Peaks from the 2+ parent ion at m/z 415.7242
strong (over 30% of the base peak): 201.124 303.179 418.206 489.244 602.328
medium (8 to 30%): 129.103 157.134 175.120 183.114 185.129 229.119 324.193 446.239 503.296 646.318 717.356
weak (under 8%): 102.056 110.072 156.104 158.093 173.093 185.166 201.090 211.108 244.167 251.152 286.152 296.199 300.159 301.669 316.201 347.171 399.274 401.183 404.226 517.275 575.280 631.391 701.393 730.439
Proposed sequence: EVLADGAR [99%]
Formula: C34H59N11O13 | Error: +5.4 ppm | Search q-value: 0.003 | From protein: NAD synthase (DEACI_2545, A0A8S0Y3A7)
Peak annotations:
175.120 → y1
303.179 → y3
418.206 → y4
489.244 → y5
602.328 → y6
301.669 → y6++
701.393 → y7
229.119 → b2
158.093 → y1-NH3
286.152 → y3-NH3
401.183 → y4-NH3
211.108 → b2-H2O
324.193 → b3-H2O
102.056 → a1
201.124 → a2
157.134 → internal LA-CO
185.129 → internal LA
300.159 → internal LAD

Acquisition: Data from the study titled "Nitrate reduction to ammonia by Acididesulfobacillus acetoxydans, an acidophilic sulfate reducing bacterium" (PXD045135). Source species: Acididesulfobacillus acetoxydans. Sample details: strain: DSM 29876; material: cells; medium: anoxic basal medium with glycerol and yeast extract; time: mid-exponential phase; treatment: nitrate as electron acceptor (20 mM nitrate). The enzyme used for digestion was trypsin. Instrument: Orbitrap Exploris 480 (fragmentation by HCD).